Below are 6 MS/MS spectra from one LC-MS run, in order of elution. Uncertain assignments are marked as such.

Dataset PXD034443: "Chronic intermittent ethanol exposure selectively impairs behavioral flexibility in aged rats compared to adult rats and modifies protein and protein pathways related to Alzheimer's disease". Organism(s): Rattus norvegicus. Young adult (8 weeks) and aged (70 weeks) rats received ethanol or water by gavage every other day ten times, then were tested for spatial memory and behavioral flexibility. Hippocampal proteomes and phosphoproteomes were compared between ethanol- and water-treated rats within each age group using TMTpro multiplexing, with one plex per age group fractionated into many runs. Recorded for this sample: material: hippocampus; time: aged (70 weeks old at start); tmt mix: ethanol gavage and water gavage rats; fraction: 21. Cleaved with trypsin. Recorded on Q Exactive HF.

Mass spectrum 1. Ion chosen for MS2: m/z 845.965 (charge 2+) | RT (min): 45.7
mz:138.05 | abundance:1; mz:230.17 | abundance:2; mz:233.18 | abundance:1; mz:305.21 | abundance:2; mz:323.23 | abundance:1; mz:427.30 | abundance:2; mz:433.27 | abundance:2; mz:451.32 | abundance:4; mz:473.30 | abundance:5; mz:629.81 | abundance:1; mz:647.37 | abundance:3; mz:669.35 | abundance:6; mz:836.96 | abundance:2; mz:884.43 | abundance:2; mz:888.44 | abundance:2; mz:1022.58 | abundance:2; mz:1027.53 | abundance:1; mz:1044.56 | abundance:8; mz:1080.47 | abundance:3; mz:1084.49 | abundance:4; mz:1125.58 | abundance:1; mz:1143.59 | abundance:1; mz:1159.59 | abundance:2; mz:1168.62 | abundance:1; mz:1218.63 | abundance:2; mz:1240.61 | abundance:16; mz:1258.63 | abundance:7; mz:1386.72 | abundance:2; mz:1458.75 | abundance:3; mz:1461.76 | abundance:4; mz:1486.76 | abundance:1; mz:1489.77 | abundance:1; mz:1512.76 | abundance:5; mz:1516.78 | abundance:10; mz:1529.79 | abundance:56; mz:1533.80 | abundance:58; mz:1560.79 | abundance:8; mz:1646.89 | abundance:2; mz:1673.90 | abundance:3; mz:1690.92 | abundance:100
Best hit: (+304.21)-QVDQLTNDK(+304.21) and a sodium ion in place of a proton (+21.982 Da), position not fixed by the fragments
Conf.: possible
Alternative assignments: none in contention
Neutral mass: 1689.915 Da
Assigned peaks:
- parent, 1690.92
- b8, 1240.61
- y6, 1044.56
- y1, 451.32
- b3, 647.37
- parent-H2O++, 836.96
- y7, 1159.59
- b1, 433.27
- tag ion, 305.21
- y6-NH3, 1027.53

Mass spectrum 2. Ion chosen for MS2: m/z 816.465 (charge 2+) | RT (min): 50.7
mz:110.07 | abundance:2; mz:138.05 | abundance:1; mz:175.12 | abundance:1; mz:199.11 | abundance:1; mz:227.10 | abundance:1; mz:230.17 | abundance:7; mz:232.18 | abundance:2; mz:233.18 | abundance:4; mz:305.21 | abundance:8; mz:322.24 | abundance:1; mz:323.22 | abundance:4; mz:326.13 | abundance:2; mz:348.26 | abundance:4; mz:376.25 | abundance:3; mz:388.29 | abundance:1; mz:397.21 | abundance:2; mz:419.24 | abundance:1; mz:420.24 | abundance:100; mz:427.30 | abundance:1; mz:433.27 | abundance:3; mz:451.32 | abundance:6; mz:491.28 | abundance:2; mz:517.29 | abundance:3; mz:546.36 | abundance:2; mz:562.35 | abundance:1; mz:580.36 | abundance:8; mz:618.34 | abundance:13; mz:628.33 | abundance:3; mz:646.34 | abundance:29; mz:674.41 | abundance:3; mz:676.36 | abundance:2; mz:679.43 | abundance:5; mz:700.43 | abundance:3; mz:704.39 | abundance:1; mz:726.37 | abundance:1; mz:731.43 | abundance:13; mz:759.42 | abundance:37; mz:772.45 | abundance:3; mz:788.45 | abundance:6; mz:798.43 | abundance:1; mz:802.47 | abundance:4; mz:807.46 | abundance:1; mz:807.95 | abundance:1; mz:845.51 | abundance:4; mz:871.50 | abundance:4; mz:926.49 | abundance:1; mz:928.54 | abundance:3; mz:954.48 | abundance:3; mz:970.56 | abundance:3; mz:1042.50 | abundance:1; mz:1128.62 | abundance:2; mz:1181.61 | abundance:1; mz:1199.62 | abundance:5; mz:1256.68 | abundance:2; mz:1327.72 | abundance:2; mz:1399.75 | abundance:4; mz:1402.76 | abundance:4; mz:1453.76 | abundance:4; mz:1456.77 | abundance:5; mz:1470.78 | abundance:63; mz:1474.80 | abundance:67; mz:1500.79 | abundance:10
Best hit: (+304.21)-AQAEVEGLGK(+304.21) + a sodium ion in place of a proton (+21.982 Da) (site open)
Conf.: possible
Alternative assignments: none in contention
Neutral mass: 1630.915 Da
Assigned peaks:
- tag ion, 305.21
- y1, 451.32
- a1, 348.26
- b6, 954.48
- b1, 376.25
- y6, 928.54
- y9, 1256.68
- y8, 1128.62
- parent-NH3++, 807.95
- b4, 704.39
- parent-H2O++, 807.46
- b9, 1181.61
- a6, 926.49

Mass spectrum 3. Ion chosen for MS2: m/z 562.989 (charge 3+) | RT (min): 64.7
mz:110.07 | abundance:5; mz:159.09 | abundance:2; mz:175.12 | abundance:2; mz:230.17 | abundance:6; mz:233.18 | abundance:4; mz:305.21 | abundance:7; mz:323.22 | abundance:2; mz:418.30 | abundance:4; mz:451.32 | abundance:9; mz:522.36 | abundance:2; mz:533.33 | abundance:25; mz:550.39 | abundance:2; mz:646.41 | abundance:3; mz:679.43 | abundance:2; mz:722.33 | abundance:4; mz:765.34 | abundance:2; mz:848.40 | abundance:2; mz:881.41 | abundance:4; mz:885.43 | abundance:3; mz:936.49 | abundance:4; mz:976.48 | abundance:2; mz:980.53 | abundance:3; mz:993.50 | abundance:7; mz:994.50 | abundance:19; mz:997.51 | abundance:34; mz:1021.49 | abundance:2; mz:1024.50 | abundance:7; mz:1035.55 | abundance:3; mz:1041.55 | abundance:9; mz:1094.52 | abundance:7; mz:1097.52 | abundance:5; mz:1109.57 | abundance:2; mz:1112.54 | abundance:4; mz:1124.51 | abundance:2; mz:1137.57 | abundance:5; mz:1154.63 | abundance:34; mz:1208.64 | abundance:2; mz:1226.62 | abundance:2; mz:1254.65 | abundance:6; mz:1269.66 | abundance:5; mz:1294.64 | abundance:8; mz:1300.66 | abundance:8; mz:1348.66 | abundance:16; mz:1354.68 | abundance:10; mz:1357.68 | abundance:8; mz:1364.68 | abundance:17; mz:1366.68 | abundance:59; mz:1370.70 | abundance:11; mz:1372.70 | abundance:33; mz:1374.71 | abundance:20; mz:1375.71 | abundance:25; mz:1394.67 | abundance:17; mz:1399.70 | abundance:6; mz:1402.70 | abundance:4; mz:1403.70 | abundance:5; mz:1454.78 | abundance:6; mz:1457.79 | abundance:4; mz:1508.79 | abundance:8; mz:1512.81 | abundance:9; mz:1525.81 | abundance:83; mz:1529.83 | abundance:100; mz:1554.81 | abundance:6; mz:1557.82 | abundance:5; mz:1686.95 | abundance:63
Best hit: (+304.21)-IDLPNEEVK(+304.21) with a sodium ion in place of a proton (+21.982 Da); the site is not settled
Conf.: possible
Alternative assignments: none in contention
Neutral mass: 1685.945 Da
Assigned peaks:
- parent, 1686.95
- y7, 1154.63
- b2, 533.33
- y6, 1041.55
- y1, 451.32
- tag ion, 305.21
- b7, 1137.57
- y8, 1269.66
- b1, 418.30
- b3, 646.41
- a7, 1109.57
- y2, 550.39
- y3, 679.43

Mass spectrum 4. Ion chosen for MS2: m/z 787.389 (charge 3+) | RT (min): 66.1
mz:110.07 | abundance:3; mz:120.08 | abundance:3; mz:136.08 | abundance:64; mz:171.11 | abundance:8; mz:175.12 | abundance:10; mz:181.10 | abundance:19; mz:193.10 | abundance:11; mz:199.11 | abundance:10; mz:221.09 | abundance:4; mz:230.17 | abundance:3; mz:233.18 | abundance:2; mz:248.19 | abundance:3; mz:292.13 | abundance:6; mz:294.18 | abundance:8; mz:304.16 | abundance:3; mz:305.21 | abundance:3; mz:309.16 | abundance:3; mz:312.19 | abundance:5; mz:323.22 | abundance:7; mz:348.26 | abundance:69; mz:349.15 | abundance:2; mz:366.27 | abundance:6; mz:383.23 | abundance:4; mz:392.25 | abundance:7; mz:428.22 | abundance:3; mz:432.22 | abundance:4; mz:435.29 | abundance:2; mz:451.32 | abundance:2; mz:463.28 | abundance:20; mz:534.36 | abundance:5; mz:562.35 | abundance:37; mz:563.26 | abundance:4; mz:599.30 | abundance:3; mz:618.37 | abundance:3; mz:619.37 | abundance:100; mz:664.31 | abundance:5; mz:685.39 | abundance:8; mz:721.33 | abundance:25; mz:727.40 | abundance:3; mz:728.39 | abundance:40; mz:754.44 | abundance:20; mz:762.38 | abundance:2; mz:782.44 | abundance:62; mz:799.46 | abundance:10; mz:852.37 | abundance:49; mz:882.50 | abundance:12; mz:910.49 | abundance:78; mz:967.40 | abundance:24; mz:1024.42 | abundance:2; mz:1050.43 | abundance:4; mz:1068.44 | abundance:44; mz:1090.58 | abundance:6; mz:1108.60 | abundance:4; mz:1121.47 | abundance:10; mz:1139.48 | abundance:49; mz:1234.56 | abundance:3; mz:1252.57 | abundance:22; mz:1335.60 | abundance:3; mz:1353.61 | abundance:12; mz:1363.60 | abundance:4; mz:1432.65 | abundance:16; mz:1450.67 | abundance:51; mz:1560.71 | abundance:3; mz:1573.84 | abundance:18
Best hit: (+304.21)-SAVGYQPTLATDMGTMQER
Conf.: confident
Alternative assignments: none in contention
Mods: a TMTpro tag on the N-terminus | Molecular formula: C93[13C]7H163N25[15N]2O34S2 | Neutral mass: 2359.145 Da
Assigned peaks:
- b4, 619.37
- b6, 910.49
- imm Y, 136.08
- b5, 782.44
- y13, 1450.67
- y10, 1139.48
- y7, 852.37
- y9, 1068.44
- b3, 562.35
- y6, 721.33
- y8, 967.40
- y11, 1252.57
- b2, 463.28
- a5, 754.44
- int. PT-H2O, 181.10
- y13-H2O, 1432.65
- a6, 882.50
- y12, 1353.61
- int. GY-CO, 193.10
- y10-H2O, 1121.47
- y1, 175.12
- int. PT, 199.11
- int. AV, 171.11
- int. PTL-H2O, 294.18
- b1, 392.25
- int. YQ, 292.13
- b8-H2O, 1090.58
- y5, 664.31
- int. PTL, 312.19
- a3, 534.36
- b8, 1108.60
- y4, 563.26
- int. GY, 221.09
- y9-H2O, 1050.43
- y3, 432.22
- int. PTLA, 383.23
- y14-H2O, 1560.71
- y11-H2O, 1234.56
- y12-H2O, 1335.60
- tag ion, 305.21
- y2, 304.16
- int. PTLATD, 599.30
- int. GYQ, 349.15
- a2, 435.29

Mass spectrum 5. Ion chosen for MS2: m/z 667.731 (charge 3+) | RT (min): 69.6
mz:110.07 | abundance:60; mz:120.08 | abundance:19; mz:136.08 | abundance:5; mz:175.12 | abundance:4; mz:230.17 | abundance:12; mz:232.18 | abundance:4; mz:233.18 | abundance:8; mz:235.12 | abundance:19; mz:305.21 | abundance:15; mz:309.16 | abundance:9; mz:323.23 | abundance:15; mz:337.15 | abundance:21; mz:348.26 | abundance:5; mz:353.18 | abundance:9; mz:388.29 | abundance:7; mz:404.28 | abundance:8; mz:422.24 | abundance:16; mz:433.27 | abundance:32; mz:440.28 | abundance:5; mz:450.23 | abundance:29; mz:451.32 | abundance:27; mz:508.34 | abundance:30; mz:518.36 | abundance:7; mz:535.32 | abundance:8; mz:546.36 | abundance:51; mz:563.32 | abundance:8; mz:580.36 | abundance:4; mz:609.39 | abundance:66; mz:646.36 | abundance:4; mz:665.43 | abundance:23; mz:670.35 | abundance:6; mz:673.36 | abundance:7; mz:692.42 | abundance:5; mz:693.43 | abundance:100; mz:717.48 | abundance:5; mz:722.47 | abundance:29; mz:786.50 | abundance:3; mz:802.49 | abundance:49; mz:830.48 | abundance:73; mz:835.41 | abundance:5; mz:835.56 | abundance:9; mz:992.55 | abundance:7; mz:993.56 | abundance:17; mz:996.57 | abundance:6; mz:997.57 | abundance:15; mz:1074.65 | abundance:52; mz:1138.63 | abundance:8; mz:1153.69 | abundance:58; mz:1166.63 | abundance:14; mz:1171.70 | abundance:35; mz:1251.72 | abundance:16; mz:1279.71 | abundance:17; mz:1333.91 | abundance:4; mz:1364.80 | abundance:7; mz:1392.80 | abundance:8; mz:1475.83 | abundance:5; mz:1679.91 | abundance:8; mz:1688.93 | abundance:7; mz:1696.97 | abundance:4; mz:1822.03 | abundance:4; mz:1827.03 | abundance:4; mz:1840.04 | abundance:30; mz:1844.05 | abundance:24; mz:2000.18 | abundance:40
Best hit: (+304.21)-QLFHPE(-18.01)QLITGK(+304.21)
Conf.: probable
Alternative assignments: none in contention
Mods: a TMTpro tag on the N-terminus, dehydration on E6 and a TMTpro tag on K12 | Molecular formula: C81[13C]14H151N19[15N]4O23 | Neutral mass: 2000.171 Da
Assigned peaks:
- b3, 693.43
- b4, 830.48
- y3, 609.39
- imm H, 110.07
- y8-H2O, 1153.69
- y7, 1074.65
- b2, 546.36
- a4, 802.49
- y8, 1171.70
- b1, 433.27
- y2, 508.34
- int. PE(-18.01)QL, 450.23
- y4, 722.47
- y1, 451.32
- a3, 665.43
- int. PE(-18.01)Q, 337.15
- imm F, 120.08
- int. HP, 235.12
- b8, 1279.71
- a8, 1251.72
- tag ion, 305.21
- b7, 1166.63
- y5, 835.56
- int. E(-18.01)QL, 353.18
- a7, 1138.63
- int. PE(-18.01)QLI, 563.32
- b9, 1392.80
- a9, 1364.80
- a2, 518.36
- b10-H2O, 1475.83

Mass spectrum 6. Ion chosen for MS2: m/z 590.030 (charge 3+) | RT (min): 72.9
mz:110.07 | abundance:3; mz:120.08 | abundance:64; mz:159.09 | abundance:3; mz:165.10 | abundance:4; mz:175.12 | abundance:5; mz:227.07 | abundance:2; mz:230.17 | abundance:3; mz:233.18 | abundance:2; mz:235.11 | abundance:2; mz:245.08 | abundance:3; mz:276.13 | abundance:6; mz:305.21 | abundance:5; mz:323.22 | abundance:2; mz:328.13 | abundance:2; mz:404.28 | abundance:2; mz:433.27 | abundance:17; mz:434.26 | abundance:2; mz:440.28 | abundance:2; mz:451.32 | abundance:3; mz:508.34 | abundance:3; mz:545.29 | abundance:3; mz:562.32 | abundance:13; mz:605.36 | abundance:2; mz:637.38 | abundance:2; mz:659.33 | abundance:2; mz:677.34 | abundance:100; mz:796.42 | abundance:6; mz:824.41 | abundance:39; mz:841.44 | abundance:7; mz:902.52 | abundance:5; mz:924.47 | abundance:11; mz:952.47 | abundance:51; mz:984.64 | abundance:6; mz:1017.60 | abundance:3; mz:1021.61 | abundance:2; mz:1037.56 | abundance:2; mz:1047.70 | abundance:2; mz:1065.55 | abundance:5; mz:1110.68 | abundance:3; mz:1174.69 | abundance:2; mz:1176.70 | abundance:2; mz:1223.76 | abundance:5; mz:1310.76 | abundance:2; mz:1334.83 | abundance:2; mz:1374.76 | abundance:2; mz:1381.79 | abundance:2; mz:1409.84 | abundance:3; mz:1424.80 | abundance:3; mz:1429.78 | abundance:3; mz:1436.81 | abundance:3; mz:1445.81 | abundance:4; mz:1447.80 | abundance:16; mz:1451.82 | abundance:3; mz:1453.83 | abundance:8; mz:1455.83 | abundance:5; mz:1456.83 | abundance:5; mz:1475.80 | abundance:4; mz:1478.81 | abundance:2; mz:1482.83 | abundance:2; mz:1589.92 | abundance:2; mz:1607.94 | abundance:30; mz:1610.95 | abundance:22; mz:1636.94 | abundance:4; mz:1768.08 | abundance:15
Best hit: (+304.21)-EK(+304.21)PFLWLAR
Conf.: likely
Alternative assignments: none in contention
Neutral mass: 1767.068 Da
Assigned peaks:
- imm F, 120.08
- parent, 1768.08
- b5, 1223.76
- y7, 902.52
- tag ion, 305.21
- y1, 175.12
- b6, 1409.84
- b4, 1110.68
- imm W, 159.09
- y8, 1334.83
- b1, 434.26